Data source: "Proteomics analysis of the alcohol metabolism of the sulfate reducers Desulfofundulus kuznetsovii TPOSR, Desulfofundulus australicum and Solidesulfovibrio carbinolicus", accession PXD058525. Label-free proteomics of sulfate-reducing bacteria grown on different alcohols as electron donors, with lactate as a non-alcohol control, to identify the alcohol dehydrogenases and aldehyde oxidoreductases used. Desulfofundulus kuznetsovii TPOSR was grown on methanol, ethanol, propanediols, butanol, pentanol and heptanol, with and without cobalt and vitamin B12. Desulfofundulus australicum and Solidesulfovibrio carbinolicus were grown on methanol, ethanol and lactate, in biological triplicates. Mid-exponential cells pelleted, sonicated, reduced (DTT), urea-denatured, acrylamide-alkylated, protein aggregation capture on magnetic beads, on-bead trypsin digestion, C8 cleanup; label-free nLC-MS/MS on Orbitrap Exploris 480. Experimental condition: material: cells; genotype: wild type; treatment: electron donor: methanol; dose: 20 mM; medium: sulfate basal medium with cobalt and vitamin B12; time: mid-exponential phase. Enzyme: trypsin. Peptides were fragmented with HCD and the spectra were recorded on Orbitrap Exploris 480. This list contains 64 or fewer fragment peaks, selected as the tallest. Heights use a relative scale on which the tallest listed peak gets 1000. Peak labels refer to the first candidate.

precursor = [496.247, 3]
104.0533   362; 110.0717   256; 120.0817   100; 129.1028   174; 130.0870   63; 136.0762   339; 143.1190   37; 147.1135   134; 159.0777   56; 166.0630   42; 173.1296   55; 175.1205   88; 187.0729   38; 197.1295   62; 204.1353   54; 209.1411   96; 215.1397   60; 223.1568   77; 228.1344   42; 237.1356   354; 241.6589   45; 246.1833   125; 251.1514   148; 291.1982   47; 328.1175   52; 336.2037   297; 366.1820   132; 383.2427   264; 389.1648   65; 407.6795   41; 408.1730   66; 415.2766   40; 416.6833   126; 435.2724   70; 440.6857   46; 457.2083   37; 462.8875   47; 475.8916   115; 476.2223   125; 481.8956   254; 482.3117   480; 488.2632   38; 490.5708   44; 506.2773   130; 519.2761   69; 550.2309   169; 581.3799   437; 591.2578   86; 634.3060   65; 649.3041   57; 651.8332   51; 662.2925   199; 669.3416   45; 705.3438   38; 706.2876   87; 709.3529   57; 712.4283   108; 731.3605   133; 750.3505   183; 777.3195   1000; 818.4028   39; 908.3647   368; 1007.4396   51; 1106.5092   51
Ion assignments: immonium H at 110.0717 | y1-H2O at 129.1028 | y1-NH3 at 130.0870 | immonium Y at 136.0762 | y1 at 147.1135 | y2 at 204.1353 | a2 at 223.1568 | b2 at 251.1514 | internal PDD at 328.1175 | y7++ at 366.1820 | b5-H2O at 488.2632 | precursor-NH3+++ at 490.5708 | b5 at 506.2773 | y5 at 519.2761 | y6 at 634.3060 | b6 at 669.3416 | y7 at 731.3605 | y8 at 818.4028
First choice: HLPSAYSPDDLSGK (confidence 0.99)
Modified residues: none; Share of listed intensity explained: 23%; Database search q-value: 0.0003; Protein: Glycogen synthase (glgA, A0A4P6HKG6); Measured neutral mass: 1485.719 Da; Order not fixed by the main ion series: H1-L2, P3-A5, D10-S12